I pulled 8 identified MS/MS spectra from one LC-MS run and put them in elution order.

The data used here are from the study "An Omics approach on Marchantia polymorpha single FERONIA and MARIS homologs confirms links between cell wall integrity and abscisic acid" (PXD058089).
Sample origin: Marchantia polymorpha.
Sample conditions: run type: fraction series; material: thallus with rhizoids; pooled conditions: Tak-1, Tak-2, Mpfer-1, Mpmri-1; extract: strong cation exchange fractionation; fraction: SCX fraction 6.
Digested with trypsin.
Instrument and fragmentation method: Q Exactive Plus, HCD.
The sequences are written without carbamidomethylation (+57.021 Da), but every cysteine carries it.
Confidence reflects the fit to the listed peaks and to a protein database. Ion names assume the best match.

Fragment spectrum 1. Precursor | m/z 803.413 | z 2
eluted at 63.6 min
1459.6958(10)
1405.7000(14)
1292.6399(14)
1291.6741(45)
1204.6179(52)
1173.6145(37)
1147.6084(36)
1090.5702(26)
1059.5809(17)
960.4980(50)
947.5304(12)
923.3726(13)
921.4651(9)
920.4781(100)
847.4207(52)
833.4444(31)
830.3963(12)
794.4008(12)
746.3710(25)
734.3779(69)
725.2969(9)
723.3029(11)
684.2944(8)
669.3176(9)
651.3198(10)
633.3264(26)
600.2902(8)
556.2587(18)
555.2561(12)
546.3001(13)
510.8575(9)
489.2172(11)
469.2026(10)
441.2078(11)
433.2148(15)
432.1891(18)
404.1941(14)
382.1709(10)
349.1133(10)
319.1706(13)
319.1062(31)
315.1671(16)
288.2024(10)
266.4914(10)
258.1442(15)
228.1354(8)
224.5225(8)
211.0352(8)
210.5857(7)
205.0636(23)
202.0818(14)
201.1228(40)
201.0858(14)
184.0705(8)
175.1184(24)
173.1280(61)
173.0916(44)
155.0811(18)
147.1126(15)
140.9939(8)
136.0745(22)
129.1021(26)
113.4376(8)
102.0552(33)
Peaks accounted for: 920.4781 is y9, 734.3779 is y7, 173.1280 is a2, 1204.6179 is y13, 1291.6741 is y14, 201.1228 is b2, 1173.6145 is b13, 1147.6084 is y12, 833.4444 is y8, 1090.5702 is y11, 633.3264 is y6, 175.1184 is y1, 315.1671 is b3, 258.1442 is GLS internal, 433.2148 is y4, 1405.7000 is y15, 202.0818 is NS internal, 319.1706 is y3, 546.3001 is y5, 794.4008 is p-18(2+), 555.2561 is b7-18, 441.2078 is b5-18, 669.3176 is b8-17, 184.0705 is NS-18 internal, 228.1354 is LN internal
Shortlist: {"SLNSGGGLSVTSLNGSR": 0.99}

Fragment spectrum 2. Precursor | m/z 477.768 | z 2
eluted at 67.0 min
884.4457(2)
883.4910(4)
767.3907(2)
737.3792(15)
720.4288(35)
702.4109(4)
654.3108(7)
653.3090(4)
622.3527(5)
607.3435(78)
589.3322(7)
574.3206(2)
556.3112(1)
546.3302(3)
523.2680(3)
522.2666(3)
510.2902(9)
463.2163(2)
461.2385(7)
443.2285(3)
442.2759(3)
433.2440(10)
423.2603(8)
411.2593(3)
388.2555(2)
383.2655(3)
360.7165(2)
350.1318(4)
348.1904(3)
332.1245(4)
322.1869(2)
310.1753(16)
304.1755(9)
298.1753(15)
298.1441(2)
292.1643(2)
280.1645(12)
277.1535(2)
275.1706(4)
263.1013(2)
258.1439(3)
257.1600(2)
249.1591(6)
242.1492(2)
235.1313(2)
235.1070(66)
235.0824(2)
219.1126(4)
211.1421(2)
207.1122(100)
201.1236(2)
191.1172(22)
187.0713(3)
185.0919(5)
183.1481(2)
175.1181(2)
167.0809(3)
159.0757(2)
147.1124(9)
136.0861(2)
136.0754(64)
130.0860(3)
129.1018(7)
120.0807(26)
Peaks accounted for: 207.1122 is a2, 607.3435 is y5, 235.1070 is b2, 136.0754 is immonium Y, 720.4288 is y6, 310.1753 is y2, 298.1753 is LPS internal, 280.1645 is LPS-18 internal, 433.2440 is y7-18(2+), 304.1755 is y5(2+), 510.2902 is y4, 147.1124 is y1, 423.2603 is y3, 129.1018 is y1-18, 461.2385 is YLPS internal, 589.3322 is y5-18, 249.1591 is YL-28 internal, 185.0919 is PS internal, 702.4109 is y6-18, 883.4910 is y7, 167.0809 is PS-18 internal, 130.0860 is y1-17, 348.1904 is b3, 411.2593 is LPSL internal, 292.1643 is y2-18, 277.1535 is YL internal, 211.1421 is LP internal, 360.7165 is y6(2+), 201.1236 is SL internal, 183.1481 is LP-28 internal
Shortlist: {"AYLPSLYK": 0.99}

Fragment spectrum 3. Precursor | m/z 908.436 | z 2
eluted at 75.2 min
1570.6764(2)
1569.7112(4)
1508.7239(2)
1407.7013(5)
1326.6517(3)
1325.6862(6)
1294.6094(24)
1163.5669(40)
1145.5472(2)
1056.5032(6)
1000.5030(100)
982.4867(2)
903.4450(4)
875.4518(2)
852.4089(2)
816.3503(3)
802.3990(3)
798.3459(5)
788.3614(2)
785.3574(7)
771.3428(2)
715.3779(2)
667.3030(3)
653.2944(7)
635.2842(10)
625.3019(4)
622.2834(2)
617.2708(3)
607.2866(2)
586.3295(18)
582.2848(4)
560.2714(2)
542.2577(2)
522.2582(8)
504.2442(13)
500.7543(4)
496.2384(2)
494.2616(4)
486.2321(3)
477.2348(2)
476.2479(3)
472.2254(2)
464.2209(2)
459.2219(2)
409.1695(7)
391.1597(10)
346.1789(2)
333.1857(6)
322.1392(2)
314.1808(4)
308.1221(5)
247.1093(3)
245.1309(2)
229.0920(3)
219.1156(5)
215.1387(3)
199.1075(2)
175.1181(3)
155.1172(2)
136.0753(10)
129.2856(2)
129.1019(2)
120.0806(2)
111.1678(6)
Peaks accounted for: 1000.5030 is y10, 1163.5669 is y11, 1294.6094 is y12, 586.3295 is y6, 504.2442 is b5-18, 391.1597 is b4-18, 635.2842 is b6-18, 136.0753 is immonium Y, 522.2582 is b5, 653.2944 is b6, 409.1695 is b4, 333.1857 is y3, 1407.7013 is y13, 798.3459 is b7-18, 308.1221 is b3, 494.2616 is a5, 625.3019 is a6, 500.7543 is y10(2+), 903.4450 is y9, 582.2848 is y11(2+), 802.3990 is y8, 816.3503 is b7, 175.1181 is y1, 215.1387 is TL internal, 1145.5472 is y11-18, 982.4867 is y10-18, 788.3614 is a7, 346.1789 is TLM internal, 199.1075 is PT internal, 1508.7239 is y14, 245.1309 is LM internal, 715.3779 is y7, 322.1392 is GYT internal
Shortlist: {"SGYTLMYPTSEPGVTGR": 0.99}

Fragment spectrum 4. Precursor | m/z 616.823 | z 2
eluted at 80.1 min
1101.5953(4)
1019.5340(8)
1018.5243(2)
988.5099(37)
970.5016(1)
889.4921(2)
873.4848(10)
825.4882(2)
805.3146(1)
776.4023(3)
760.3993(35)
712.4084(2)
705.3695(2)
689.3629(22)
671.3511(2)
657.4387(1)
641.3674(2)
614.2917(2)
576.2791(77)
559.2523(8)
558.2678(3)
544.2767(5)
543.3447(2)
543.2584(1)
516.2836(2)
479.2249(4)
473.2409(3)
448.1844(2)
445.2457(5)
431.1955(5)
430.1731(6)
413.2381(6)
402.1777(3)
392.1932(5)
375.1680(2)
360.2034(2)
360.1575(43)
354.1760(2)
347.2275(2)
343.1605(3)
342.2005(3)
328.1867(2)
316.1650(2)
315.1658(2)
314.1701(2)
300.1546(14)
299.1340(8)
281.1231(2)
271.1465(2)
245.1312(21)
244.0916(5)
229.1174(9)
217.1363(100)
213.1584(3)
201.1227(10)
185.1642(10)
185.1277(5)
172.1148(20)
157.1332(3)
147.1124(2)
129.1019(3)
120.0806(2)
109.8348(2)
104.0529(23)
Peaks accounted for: 217.1363 is a2, 576.2791 is y5, 360.1575 is b3, 988.5099 is y9, 760.3993 is y7, 104.0529 is immonium M, 689.3629 is y6, 245.1312 is b2, 300.1546 is DIA internal, 873.4848 is y8, 201.1227 is ID-28 internal, 229.1174 is ID internal, 299.1340 is PSN internal, 559.2523 is y5-17, 430.1731 is PSNM internal, 413.2381 is IDIA internal, 445.2457 is a4, 544.2767 is b5, 392.1932 is y3, 185.1277 is IA internal, 479.2249 is y4, 1101.5953 is y10, 558.2678 is y5-18, 473.2409 is b4, 342.2005 is IDI internal, 157.1332 is IA-28 internal, 129.1019 is y1-18, 147.1124 is y1, 516.2836 is a5, 671.3511 is y6-18, 281.1231 is PSN-18 internal, 375.1680 is y3-17, 970.5016 is y9-18
Shortlist: {"MIDIALPSNMK": 0.99}

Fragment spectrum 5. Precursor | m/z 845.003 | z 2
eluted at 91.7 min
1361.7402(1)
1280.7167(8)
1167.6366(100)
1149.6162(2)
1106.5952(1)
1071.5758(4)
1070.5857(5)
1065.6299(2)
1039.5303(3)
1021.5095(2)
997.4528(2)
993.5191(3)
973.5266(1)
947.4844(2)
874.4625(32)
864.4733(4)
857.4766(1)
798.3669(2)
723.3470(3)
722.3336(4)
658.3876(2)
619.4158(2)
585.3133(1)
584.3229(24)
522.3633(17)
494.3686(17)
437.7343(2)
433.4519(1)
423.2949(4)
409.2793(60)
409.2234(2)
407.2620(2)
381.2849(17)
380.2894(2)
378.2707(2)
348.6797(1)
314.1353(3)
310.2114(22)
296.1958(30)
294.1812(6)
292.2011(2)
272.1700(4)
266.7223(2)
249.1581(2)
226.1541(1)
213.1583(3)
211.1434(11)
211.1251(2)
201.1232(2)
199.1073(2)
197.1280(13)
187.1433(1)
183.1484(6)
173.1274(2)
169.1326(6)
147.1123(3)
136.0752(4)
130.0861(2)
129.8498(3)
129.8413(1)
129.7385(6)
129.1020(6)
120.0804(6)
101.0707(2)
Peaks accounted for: 1167.6366 is y11, 409.2793 is b4, 874.4625 is y8, 296.1958 is PVV internal, 584.3229 is y11(2+), 310.2114 is b3, 522.3633 is b5, 381.2849 is a4, 494.3686 is a5, 197.1280 is PV internal, 211.1434 is b2, 1280.7167 is y12, 183.1484 is a2, 169.1326 is PV-28 internal, 120.0804 is immonium F, 294.1812 is y2, 129.1020 is y1-18, 1070.5857 is y10, 147.1123 is y1, 213.1583 is VL internal, 292.2011 is b3-18, 130.0861 is y1-17, 1149.6162 is y11-18, 437.7343 is y8(2+), 619.4158 is b6, 407.2620 is VLPP internal, 973.5266 is y9
Shortlist: {"LPVVLPPVPPAVSEFK": 0.99}

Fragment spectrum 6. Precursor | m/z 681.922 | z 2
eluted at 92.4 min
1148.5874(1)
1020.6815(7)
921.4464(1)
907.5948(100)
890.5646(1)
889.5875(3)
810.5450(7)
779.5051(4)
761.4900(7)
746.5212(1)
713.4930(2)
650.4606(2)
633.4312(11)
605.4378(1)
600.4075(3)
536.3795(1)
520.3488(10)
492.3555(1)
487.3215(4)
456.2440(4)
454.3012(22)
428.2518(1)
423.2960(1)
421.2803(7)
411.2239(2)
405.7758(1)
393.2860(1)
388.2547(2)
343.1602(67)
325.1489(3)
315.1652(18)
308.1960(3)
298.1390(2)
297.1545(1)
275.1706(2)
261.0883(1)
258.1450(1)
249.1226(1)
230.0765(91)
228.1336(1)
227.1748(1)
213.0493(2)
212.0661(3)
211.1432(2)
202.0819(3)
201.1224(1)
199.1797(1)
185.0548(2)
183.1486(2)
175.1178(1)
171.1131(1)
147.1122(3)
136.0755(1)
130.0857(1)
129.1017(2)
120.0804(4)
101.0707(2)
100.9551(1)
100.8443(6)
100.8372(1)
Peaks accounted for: 907.5948 is y8, 230.0765 is b2, 343.1602 is b3, 454.3012 is y8(2+), 315.1652 is a3, 633.4312 is PPLIVL internal, 520.3488 is PPLIV internal, 421.2803 is LLPP internal, 1020.6815 is y9, 810.5450 is y7, 487.3215 is y4, 456.2440 is b4, 308.1960 is LPP internal, 212.0661 is b2-18, 325.1489 is b3-18, 202.0819 is a2, 147.1122 is y1, 600.4075 is y5, 213.0493 is b2-17, 388.2547 is y3, 713.4930 is y6, 129.1017 is y1-18, 211.1432 is LP internal, 275.1706 is y2, 183.1486 is LP-28 internal, 101.0707 is immonium Q, 428.2518 is a4, 405.7758 is y7(2+), 890.5646 is y8-17, 199.1797 is LL-28 internal, 228.1336 is NL internal, 423.2960 is PLIV internal, 536.3795 is PLIVL internal, 227.1748 is LL internal, 130.0857 is y1-17, 258.1450 is y2-17
Shortlist: {"DNLLPPLIVLQK": 0.99}

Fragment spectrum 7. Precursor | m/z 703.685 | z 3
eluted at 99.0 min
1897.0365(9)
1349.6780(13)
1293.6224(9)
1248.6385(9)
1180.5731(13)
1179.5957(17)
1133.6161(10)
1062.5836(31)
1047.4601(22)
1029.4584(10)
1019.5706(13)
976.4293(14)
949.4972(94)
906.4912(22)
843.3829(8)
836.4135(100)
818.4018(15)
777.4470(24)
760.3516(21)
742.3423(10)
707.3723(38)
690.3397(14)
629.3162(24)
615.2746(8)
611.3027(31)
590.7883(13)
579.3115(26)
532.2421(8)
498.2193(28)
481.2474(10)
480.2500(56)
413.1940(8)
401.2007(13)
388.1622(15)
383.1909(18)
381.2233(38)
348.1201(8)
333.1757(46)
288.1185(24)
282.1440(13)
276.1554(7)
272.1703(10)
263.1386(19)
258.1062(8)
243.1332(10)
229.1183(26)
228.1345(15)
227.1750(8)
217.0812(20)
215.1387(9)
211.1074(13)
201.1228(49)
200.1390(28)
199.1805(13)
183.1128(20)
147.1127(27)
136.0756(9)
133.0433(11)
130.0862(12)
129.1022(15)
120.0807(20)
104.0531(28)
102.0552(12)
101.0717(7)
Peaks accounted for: 836.4135 is y7, 949.4972 is y8, 480.2500 is y4, 201.1228 is a2, 333.1757 is y3, 707.3723 is y6, 1062.5836 is y9, 611.3027 is b6-18, 498.2193 is b5-18, 104.0531 is immonium M, 147.1127 is y1, 579.3115 is y5, 229.1183 is b2, 288.1185 is ATD internal, 629.3162 is b6, 1047.4601 is b10, 760.3516 is b7, 217.0812 is TD internal, 120.0807 is immonium F, 383.1909 is b4-18, 129.1022 is y1-18, 818.4018 is y7-18, 690.3397 is y6-17, 976.4293 is b9, 199.1805 is LL-28 internal, 401.2007 is b4, 282.1440 is b3-18, 211.1074 is b2-18, 1349.6780 is y12, 130.0862 is y1-17, 102.0552 is a1, 243.1332 is LE internal, 1029.4584 is b10-18, 742.3423 is b7-18, 1133.6161 is y10, 1248.6385 is y11, 215.1387 is LE-28 internal, 258.1062 is EQ internal, 227.1750 is LL internal, 843.3829 is b8-18, 348.1201 is MTD internal, 101.0717 is immonium Q, 276.1554 is y2
Shortlist: {"EVATDLMTDALLEQVFGEK": 0.99}
Probably co-isolated: NLCLEPTSFVVK (2+, m/z 703.87): 228.1345 is b2, 388.1622 is b3, 777.4470 is y7, 906.4912 is y8, 1019.5706 is y9

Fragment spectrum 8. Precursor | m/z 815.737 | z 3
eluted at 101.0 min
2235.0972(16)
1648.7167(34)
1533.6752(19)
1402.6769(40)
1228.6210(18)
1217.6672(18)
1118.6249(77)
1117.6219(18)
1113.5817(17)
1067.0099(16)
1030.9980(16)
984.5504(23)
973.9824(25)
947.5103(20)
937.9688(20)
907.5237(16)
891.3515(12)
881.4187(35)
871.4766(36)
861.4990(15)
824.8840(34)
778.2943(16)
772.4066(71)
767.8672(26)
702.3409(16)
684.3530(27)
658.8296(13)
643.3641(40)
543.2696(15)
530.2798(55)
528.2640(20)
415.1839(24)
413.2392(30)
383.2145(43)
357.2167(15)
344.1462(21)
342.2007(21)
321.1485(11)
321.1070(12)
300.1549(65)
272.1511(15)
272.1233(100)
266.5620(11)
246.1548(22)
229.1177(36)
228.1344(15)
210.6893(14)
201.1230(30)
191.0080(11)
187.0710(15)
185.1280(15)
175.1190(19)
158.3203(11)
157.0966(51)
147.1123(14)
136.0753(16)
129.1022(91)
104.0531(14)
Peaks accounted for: 272.1233 is b3, 129.1022 is a2, 772.4066 is y6, 530.2798 is y4, 157.0966 is b2, 383.2145 is y3, 1402.6769 is y12, 643.3641 is y5, 229.1177 is DL internal, 871.4766 is y7, 881.4187 is y15(2+), 824.8840 is y14(2+), 201.1230 is DL-28 internal, 684.3530 is b7, 415.1839 is DLDA internal, 984.5504 is y8, 246.1548 is y2, 342.2007 is LLD internal, 344.1462 is DLD internal, 937.9688 is y16(2+), 175.1190 is y1, 1228.6210 is y10, 1030.9980 is y18(2+), 185.1280 is AL internal, 104.0531 is immonium M
Shortlist: {"GVDLDALLDMSSDELVELFHAR": 0.99}
Probably co-isolated: EGLLVGISSGAATAAAIK (2+, m/z 814.96): 147.1123 is y1, 187.0710 is b2, 300.1549 is b3, 413.2392 is b4, 947.5103 is y11, 1117.6219 is y13